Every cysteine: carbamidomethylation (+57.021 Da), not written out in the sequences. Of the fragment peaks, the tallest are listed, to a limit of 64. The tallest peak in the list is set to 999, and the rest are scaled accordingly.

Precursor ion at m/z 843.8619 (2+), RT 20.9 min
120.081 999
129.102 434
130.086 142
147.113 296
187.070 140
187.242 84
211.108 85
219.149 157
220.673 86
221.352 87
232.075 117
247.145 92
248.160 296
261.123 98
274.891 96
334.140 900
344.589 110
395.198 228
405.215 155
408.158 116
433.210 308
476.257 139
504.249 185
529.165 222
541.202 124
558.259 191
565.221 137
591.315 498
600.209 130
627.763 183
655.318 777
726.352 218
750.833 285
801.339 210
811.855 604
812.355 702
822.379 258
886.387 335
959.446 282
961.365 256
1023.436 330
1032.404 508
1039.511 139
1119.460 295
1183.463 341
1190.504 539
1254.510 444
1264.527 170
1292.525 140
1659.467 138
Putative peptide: ADFVACHCAPYM(ox)TK
Assignment confidence: high
Alternative assignments: none
Modifications: oxidation on M12 | Molecular formula: C72H107N19O22S3 | Monoisotopic mass: 1685.7000 Da | Mass error: +5.5 ppm | Intensity explained: 80% | Bonds covered: 12 of 13 | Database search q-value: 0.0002 | Protein: Pyruvate:ferredoxin oxidoreductase (nifJ, B0MBA7) | Location: 480-493 | Species: Anaerostipes caccae
Explained peaks: 120.08 (imm. F); 129.10 (y1-H2O); 130.09 (y1-NH3); 147.11 (y1); 187.07 (b2); 219.15 (FV-CO internal); 232.08 (AC internal); 247.15 (FV internal); 248.16 (y2); 261.12 (PY internal); 334.14 (b3); 395.20 (y3); 405.22 (a4); 408.16 (PYM(ox) internal); 433.21 (b4); 504.25 (b5); 529.17 (ACHC internal); 558.26 (y4); 565.22 (b10++); 591.32 (y5-CH4SO); 627.76 (y10++); 655.32 (y5); 726.35 (y6); 750.83 (y12++); 801.34 (b7); 822.38 (y7-CH4SO); 886.39 (y7); 959.45 (y8-CH4SO); 961.37 (b8); 1023.44 (y8); 1032.40 (b9); 1183.46 (y9); 1190.50 (y10-CH4SO); 1254.51 (y10); 1264.53 (a11); 1292.53 (b11)

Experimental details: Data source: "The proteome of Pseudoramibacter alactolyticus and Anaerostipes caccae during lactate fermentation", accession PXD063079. The study's record names Anaerostipes caccae and Pseudoramibacter alactolyticus. Experimental condition: material: cells; time: mid-exponential phase. Enzymatic digestion was performed using trypsin. Precursors were fragmented using HCD; instrument: Q Exactive.